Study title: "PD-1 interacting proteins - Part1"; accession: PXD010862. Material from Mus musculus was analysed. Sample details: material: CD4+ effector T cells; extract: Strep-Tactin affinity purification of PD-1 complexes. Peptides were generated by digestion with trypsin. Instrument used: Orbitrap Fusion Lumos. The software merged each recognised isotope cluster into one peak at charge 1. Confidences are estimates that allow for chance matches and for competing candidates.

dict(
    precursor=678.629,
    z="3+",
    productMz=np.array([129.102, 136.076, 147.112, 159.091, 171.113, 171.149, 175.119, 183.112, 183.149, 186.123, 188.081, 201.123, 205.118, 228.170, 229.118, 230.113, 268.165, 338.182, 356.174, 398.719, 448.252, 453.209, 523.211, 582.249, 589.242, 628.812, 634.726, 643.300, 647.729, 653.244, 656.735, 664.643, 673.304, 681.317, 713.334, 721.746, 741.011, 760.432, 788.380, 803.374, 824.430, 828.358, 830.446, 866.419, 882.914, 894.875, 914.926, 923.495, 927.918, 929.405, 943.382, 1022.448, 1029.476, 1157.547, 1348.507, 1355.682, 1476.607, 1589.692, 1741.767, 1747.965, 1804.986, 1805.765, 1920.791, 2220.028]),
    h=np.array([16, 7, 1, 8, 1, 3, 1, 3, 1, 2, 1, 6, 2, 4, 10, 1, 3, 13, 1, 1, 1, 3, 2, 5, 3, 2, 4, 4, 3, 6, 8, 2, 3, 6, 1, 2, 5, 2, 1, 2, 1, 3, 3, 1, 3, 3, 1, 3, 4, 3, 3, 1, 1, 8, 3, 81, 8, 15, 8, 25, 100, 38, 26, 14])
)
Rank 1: LDSELKNM[+31.9898]QDM[+15.9949]VEDYR (confidence 90%)
Formula: C82H132N22O34S2
Bonds covered: 12 of 15
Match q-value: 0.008
Taxon: Homo sapiens
Fragment matches:
y14: 1805.765
y15: 1920.791
y12: 1589.692
y2: 338.182
b2: 229.118
y14-CH4SO: 1741.767
y11: 1476.607
imm. Y: 136.076
y5: 681.317
a2: 201.123
y4: 582.249
y10: 1348.507
y7: 943.382
y3: 453.209
y14-NH3++: 894.875
y6: 828.358
y1: 175.119